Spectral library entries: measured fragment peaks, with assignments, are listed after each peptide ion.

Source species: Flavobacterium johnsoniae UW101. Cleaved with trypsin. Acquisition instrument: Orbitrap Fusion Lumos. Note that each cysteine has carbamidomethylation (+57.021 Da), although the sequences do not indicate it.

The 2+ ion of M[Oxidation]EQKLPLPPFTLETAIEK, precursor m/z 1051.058
183.148 7 internal-LP-28
211.143 5 internal-LP
213.086 10 b2-64
239.149 11
240.133 25
249.089 5 a2
257.159 14 internal-QK
258.143 11 y2-18
259.073 9 b2-18
276.154 8 y2
277.083 26 b2
341.144 15 b3-64
342.180 14 internal-PPF
353.216 6
370.242 7 internal-QKL
387.131 6 b3-18
389.238 7 y3
405.141 49 b3
422.168 5
425.216 11
443.227 16 internal-PPFT
460.274 4 y4
469.239 6 b4-64
528.316 6
533.236 11 b4
555.298 6
556.309 15 internal-PPFTL
561.321 6 y5
564.310 33
582.321 50 b5-64
618.324 10 a5
623.337 6 y11^2
623.839 7 y11^2 M+1
628.308 16 b5-18
646.319 39 b5
653.364 7 internal-PLPPFT
679.374 5 b6-64
685.351 30 internal-PPFTLE
690.360 5 y6
742.367 5
768.387 18
786.398 11
792.460 7 b7-64
803.444 5 y7
829.447 6
839.425 11 b7-17
856.454 18 b7
857.440 28
895.488 11
952.511 6
970.518 26
987.536 5
989.470 10
996.531 10
1067.568 5
1099.559 17
1117.579 6
1148.615 9 y10
1180.653 7
1227.648 13 y11-18
1245.664 100 y11
1358.739 5 y12
1455.796 42 y13
1568.875 8 y14
P(correct): 99%

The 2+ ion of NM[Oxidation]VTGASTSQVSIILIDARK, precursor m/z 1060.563
170.091 13
178.219 4
181.060 27
182.067 5
198.086 8 b2-64
245.058 11 b2-17
246.155 23
247.110 4 internal-M[Oxidation]V
262.084 100 b2
288.099 4
297.154 17 b3-64
303.212 4 y2
316.131 3
361.152 23 b3
361.180 8
374.249 82 y3
387.168 4
398.201 4 b4-64
427.191 4
444.189 5 b4-18
462.198 9 b4
472.248 4 y4-17
489.275 24 y4
491.223 3
501.209 4 b5-18
509.228 4
526.257 7 b6-64
545.235 3
573.229 5 b6-17
587.346 5
590.257 6 b6
602.358 11 y5
668.337 4
700.430 5
715.441 35 y6
813.409 4
828.523 31 y7
900.547 8
941.607 10 y8
964.482 4
999.615 5
1011.613 4 y9-17
1028.637 37 y9
1029.070 4
1127.701 23 y10
1214.703 4
1215.703 5
1255.762 16 y11
1315.744 5
1316.744 5
1342.792 28 y12
1402.774 9
1443.836 29 y13
1473.807 3
1494.845 4
1512.848 5 y14-18
1530.864 48 y14
1601.905 9 y15
1631.879 8
1641.904 6 y16-17
1658.925 38 y16
1741.957 3 y17-18
1759.971 33 y17
1859.036 9 y18
P(correct): 99%

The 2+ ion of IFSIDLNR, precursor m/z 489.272
110.071 1
120.080 37 immonium F
129.101 1
147.112 1
155.117 1
158.091 1 y1-17
173.128 3 internal-SI-28
175.118 9 y1
201.122 4 internal-SI
207.112 2 internal-FS-28
229.116 2 internal-ID
233.163 45 a2
235.106 2 internal-FS
255.108 1
261.158 12 b2
272.134 5 y2-17
289.160 3 y2
316.149 6 internal-SID
330.179 5 b3-18
348.190 3 b3
385.217 3 y3-17
402.244 26 y3
456.749 1
463.213 1 internal-FSID
483.218 2
500.244 3 y4-17
517.270 21 y4
630.353 13 y5
699.372 3 y6-18
700.361 4 y6-17
717.384 100 y6
727.367 4
846.440 8 y7-18
864.451 34 y7
P(correct): 99%

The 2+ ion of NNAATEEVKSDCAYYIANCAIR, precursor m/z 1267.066
175.118 24 y1
184.070 5
212.065 11 b2-17
228.169 5 internal-VK
229.092 56 b2
231.096 10 internal-TE
272.134 7 a3
283.102 11 b3-17
300.129 75 b3
326.144 8
346.115 5 internal-ANC
354.138 9 b4-17
359.238 8 y3
360.138 20 internal-TEE
366.141 5
371.165 30 b4
427.192 5
431.175 10 internal-ATEE
437.175 7
454.200 6 b5-18
455.186 9 b5-17
472.213 8 b5
484.202 5
519.269 11 y4
549.190 6
566.218 11
583.246 10 b6-18
584.229 6 b6-17
616.287 5 y5-17
633.310 19 y5
678.234 7
695.258 5
696.250 7
704.347 54 y6
712.283 8 b7-18
713.271 9 b7-17
725.287 10
730.295 17 b7
812.342 6 b8-17
817.430 32 y7
829.362 5 b8
852.889 7 y14^2
853.392 11 y14^2 M+1
888.345 5
980.492 46 y8
1044.486 7 b10
1081.987 7 y18^2
1117.500 8 y19^2
1126.527 4 y9-17
1143.552 34 y9
1159.515 7 b11
1214.586 25 y10
1254.575 5
1258.562 17 prec-17^2
1374.617 44 y11
1489.641 32 y12
1559.652 6 y13-17
1560.677 7
1576.676 100 y13
1687.748 6 y14-17
1704.771 60 y14
1786.790 5
1803.839 26 y15
1932.882 9 y16
P(correct): 99%